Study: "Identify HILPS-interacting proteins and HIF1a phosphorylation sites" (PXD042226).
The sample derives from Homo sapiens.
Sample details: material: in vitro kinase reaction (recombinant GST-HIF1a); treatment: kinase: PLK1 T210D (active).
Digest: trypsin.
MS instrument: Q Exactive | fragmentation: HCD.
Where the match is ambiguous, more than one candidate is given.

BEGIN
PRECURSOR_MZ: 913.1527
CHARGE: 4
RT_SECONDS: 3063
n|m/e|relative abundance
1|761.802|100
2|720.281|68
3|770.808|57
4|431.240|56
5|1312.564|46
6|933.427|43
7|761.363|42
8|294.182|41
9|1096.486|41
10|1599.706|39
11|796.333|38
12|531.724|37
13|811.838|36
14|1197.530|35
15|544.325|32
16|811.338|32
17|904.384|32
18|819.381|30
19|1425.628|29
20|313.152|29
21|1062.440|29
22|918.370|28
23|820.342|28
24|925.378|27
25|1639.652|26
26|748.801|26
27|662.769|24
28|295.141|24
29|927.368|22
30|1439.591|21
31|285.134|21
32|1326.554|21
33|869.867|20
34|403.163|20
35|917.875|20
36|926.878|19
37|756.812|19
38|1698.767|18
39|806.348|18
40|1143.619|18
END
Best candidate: unassigned
Precursor neutral mass: 3648.582 Da